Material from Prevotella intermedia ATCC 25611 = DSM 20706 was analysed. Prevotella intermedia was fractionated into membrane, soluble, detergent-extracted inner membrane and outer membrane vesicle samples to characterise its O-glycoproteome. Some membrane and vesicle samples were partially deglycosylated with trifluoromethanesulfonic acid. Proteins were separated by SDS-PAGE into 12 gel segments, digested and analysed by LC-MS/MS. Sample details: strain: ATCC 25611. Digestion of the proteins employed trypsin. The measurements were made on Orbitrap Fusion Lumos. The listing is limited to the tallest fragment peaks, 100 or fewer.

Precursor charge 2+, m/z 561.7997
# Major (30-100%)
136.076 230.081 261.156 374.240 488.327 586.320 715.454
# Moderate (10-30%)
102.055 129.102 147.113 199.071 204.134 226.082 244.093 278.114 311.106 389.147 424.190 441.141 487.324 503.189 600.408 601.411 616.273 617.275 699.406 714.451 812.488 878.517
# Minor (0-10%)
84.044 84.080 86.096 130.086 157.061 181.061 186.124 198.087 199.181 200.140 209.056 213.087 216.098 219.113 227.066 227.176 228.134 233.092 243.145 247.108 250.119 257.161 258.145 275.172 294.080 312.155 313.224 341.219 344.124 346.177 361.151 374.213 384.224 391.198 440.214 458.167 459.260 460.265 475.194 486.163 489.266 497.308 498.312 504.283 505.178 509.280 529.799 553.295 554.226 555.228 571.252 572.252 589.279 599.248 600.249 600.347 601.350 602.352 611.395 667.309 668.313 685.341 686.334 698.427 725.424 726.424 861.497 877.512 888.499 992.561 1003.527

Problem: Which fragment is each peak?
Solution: 84.044 immonium Q-NH3, 84.080 immonium K-NH3, 86.096 immonium L/I, 129.102 y1-H2O, 130.086 y1-NH3, 136.076 immonium Y, 147.113 y1, 247.108 b2-CH4SO, 257.161 y2-H2O, 258.145 y2-NH3, 275.172 y2, 311.106 b2, 312.155 internal-PDV, 374.213 internal-M[+15.9949]LI, 374.240 y3, 424.190 b3, 440.214 internal-PDVQ, 489.266 y4, 529.799 p-CH4SO²⁺, 586.320 y5, 699.406 y6, 812.488 y7

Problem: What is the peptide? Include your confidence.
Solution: YM[+15.9949]LIPDVQK
Confidence in the match: 0.90
Also possible: none found

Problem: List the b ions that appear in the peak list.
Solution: b2 and b3.

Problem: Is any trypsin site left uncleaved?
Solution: None present.

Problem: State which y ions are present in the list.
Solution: y1, y2, y3, y4, y5, y6 and y7.

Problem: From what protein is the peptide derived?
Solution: Fe/B12 periplasmic-binding domain-containing protein (PIOMA14_I_0832, A0A0S3UIK0), residues 123 to 131; it is shared, with other genes numbering 12.